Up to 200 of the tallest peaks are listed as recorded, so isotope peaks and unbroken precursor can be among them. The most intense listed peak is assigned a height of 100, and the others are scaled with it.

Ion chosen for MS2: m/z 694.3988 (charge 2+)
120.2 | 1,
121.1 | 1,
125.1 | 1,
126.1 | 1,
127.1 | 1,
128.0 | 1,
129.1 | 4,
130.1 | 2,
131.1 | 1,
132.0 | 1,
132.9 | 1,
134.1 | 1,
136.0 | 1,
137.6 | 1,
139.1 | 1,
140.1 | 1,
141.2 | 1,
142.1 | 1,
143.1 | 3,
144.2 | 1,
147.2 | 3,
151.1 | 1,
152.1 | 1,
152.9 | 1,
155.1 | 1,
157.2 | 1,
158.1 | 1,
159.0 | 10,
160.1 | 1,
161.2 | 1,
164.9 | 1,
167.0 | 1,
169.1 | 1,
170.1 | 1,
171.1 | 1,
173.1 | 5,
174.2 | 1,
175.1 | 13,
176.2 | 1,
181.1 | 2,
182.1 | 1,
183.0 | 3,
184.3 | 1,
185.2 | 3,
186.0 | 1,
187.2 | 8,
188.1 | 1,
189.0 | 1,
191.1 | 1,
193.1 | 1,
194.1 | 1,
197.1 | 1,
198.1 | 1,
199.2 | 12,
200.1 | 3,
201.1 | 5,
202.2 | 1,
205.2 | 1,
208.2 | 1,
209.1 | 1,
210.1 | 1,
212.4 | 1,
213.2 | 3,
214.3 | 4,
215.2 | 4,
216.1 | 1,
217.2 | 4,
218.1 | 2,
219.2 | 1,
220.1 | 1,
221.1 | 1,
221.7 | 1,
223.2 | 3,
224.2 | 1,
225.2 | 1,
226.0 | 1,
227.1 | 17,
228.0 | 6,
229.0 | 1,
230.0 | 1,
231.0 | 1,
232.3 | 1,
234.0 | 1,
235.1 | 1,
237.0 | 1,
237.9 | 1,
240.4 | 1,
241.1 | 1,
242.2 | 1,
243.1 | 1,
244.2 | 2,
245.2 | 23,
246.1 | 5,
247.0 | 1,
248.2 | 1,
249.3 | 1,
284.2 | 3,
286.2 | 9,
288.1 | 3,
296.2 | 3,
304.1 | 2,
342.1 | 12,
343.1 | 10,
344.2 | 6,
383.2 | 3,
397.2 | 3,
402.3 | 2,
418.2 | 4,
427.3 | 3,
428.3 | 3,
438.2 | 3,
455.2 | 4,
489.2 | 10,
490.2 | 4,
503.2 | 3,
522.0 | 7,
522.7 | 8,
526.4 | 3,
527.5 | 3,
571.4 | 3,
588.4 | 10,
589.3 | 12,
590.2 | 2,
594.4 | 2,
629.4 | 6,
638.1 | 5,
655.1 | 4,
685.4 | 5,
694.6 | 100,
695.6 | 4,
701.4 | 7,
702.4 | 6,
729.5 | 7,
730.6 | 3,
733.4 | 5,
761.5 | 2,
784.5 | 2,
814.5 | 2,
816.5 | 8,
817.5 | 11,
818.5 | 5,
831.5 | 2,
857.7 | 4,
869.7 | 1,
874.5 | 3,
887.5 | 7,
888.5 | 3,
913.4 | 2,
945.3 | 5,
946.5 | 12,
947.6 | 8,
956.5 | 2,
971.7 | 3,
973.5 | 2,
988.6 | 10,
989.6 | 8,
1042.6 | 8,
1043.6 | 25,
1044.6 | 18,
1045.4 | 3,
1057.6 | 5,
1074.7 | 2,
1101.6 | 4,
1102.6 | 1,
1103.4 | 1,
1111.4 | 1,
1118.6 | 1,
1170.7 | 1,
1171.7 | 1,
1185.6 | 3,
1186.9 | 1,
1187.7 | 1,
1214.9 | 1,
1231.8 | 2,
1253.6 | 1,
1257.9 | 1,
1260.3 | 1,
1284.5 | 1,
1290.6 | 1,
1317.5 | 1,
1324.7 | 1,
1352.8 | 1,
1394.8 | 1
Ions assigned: y1 = 175.1, y4 = 589.3, a3 = 286.2, a2 = 173.1, y11++ = 638.1, prec-H2O++ = 685.4, y9-NH3 = 1057.6, b2 = 201.1, b3-H2O = 296.2, b2-H2O = 183.0, y7 = 874.5, b4-H2O = 397.2, y10++ = 594.4, y2 = 304.1, y9 = 1074.7, y4 M+1 = 590.2, y8 = 973.5, y10-NH3 = 1170.7, y10-NH3 M+1 = 1171.7, y1-NH3 = 158.1, y1-H2O = 157.2
Sequence: LSLTVTLAERER - probable, 90%
Mods: none | Formula: C59H106N18O20 | Monoisotopic mass: 1386.7831 Da | Precursor mass error: -0.0 ppm | Bond coverage: 8 of 11 | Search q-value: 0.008 | Measured neutral mass: 1386.783 Da

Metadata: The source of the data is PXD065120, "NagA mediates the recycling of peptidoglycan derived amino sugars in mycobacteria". The sample originates from Mycolicibacterium smegmatis. Sample conditions: material: whole cells; medium: Middlebrook 7H9; time: mid-exponential phase (OD600 0.8); genotype: wild type. For digestion, trypsin was used. For these measurements the instrument was Orbitrap Fusion. Fragments were measured at unit resolution, so match them within 0.5 m/z.